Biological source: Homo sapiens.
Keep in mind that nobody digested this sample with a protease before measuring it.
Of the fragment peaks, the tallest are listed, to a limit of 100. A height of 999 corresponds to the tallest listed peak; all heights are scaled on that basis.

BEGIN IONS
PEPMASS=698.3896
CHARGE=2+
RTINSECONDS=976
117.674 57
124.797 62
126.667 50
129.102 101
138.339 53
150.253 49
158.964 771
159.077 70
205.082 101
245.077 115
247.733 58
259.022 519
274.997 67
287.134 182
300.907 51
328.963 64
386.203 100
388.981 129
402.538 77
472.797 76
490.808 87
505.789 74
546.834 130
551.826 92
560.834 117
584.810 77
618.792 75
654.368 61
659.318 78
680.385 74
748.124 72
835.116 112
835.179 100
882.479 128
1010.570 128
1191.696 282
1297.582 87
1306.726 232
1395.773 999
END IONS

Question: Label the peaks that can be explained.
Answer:
y2 +DA	205.082
y9	882.479
y10 +K	1010.570
y10 2+	505.789
b2 +SA	159.077
b3 +Q	287.134
b4 +V	386.203
b11 2+	560.834
b12 +A	1191.696
b13 +D	1306.726
b11-H2O 2+	551.826
precursor	1395.773

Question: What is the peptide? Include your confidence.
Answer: SAQVKGHGKKVADA
Conf.: secure, 99%